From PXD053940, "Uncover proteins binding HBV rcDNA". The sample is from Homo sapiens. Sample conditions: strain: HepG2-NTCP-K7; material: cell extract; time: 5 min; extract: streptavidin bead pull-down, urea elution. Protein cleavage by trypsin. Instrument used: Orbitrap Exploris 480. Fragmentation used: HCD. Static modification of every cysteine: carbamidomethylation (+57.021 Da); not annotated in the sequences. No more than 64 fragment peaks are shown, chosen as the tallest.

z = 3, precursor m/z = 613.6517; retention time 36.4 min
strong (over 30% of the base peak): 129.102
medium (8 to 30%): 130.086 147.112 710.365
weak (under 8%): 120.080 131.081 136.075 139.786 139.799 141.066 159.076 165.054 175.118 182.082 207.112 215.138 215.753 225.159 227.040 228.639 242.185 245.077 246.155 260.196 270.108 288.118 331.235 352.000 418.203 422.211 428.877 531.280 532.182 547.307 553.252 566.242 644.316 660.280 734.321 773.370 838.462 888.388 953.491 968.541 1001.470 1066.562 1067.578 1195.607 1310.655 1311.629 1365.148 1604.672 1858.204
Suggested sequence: LKGTEDELDKYSEALK [99%]
Modifications: none
Calculated mass: 1837.9309 Da
Error: +1.3 ppm
Backbone bonds with an ion: 11 of 15
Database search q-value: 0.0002
Observed mass: 1837.933 Da
Fragment matches: [(129.102, "y1-H2O"), (147.112, "y1"), (130.086, "y1-NH3"), (710.365, "y6"), (136.075, "Imm-Y"), (953.491, "y8"), (547.307, "y5"), (242.185, "b2"), (260.196, "y2"), (838.462, "y7"), (773.370, "b7"), (331.235, "y3"), (1066.562, "y9"), (1195.607, "y10"), (270.108, "GTE-H2O internal"), (1310.655, "y11"), (1001.470, "b9"), (288.118, "GTE internal"), (644.316, "b6"), (225.159, "b2-NH3")]